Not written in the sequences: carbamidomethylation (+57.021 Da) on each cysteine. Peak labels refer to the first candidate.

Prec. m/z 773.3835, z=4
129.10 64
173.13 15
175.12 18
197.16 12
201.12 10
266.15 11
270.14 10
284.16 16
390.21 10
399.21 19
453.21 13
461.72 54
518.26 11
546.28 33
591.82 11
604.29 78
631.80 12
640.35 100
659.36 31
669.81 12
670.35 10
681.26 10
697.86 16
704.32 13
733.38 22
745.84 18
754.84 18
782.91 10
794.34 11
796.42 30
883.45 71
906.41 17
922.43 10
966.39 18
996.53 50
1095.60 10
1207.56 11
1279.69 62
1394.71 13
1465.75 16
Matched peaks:
* 640.35 = y11²⁺
* 604.29 = b11²⁺
* 883.45 = y7
* 1279.69 = y11
* 461.72 = b8²⁺
* 996.53 = y8
* 546.28 = y4
* 659.36 = y5
* 796.42 = y6
* 733.38 = y13²⁺
* 399.21 = y3
* 754.84 = b14-H2O²⁺
* 175.12 = y1
* 906.41 = b17²⁺
* 1465.75 = y13
* 284.16 = internal PSV
* 697.86 = y12²⁺
* 173.13 = internal TV-CO
* 1394.71 = y12
* 453.21 = b8-NH3²⁺
* 704.32 = b13-H2O²⁺
* 669.81 = b12²⁺
* 266.15 = internal PSV-H2O
* 591.82 = y10²⁺
* 1207.56 = b11
* 518.26 = b9²⁺
* 201.12 = internal TV
* 782.91 = y14²⁺
* 922.43 = b8
* 1095.60 = y9
* 670.35 = b6
Sequence: KIAQNDHDLGDMSTVADPSVISHLFSHR, secure, 99%
PTMs: none; Formula: C132H208N40O44S; Monoisotopic mass: 3089.4989 Da; Bonds covered: 18 of 27; Protein's organism: Homo sapiens; Precursor neutral mass: 3089.505 Da

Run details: Sample: Homo sapiens. Conditions of this sample: clinical group: histologically normal; time: fetal; material: testis; extract: basic reversed-phase peptide fractionation; method: basic reversed-phase fractionation, LTQ Orbitrap Elite; fraction: 21. The enzyme used for digestion was trypsin. The method of fragmentation was HCD.